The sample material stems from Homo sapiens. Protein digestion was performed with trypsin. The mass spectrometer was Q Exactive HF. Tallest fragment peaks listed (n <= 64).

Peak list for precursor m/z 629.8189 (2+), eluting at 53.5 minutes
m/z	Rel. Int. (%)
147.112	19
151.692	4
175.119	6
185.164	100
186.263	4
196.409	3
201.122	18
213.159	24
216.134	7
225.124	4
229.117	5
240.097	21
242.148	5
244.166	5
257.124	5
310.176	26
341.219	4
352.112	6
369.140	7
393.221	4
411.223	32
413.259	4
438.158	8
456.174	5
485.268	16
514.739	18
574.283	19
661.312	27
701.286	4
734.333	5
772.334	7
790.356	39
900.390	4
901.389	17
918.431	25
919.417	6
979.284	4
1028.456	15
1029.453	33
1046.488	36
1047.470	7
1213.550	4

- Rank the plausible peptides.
  VIQQESYTYK - 0.99

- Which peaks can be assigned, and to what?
  147.112 [y1], 185.164 [a2], 213.159 [b2], 242.148 [int. IQ], 257.124 [int. QQ], 310.176 [y2], 341.219 [b3], 411.223 [y3], 514.739 [y8-H2O^2], 574.283 [y4], 661.312 [y5], 790.356 [y6], 901.389 [y7-NH3], 918.431 [y7], 1028.456 [y8-H2O], 1029.453 [y8-NH3], 1046.488 [y8]

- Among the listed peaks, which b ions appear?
  b2 and b3.

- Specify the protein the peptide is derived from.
  Eukaryotic translation initiation factor 3 subunit E (EIF3E, P60228), residues 280 to 289.